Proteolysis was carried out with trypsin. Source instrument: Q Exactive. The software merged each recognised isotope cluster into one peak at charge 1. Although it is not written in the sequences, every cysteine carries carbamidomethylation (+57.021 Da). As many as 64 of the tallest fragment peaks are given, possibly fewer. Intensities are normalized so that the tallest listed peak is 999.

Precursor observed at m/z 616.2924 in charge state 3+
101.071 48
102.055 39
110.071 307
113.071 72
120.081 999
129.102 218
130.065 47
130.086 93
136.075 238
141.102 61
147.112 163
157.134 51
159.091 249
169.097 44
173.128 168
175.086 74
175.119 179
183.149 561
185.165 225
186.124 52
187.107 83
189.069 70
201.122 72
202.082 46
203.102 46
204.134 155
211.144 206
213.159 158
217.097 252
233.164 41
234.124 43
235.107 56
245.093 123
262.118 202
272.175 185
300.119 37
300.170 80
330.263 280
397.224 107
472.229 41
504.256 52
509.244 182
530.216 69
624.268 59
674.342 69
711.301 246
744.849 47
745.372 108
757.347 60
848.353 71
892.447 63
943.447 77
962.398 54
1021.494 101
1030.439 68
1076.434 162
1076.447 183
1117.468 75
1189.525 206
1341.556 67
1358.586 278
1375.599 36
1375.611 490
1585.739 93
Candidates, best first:
#1 FNPIWINNHSDYNGR - 99%
Chemical formula: C83H115N25O24
Calculated mass: 1845.8547 Da
Precursor error: +0.4 ppm
Intensity explained: 60%
Bond coverage: 11 of 14
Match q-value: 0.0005
Order not shown by the fragments: F1-N2, Y12-G14
Fragment assignments: {"175.119": "y_1", "509.244": "y_4", "624.268": "y_5", "711.301": "y_6", "848.353": "y_7", "962.398": "y_8", "1076.447": "y_9", "1189.525": "y_10", "1375.611": "y_11", "744.849": "y_12(2+)", "1585.739": "y_13", "262.118": "b_2", "530.216": "y_9-NH3(2+)", "1358.586": "y_11-NH3", "245.093": "b_2-NH3", "234.124": "a_2", "183.149": "PI-CO internal", "211.144": "PI internal", "272.175": "IW-CO internal", "300.170": "IW internal", "397.224": "PIW internal", "110.071": "immonium H", "120.081": "immonium F", "136.075": "immonium Y", "159.091": "immonium W"}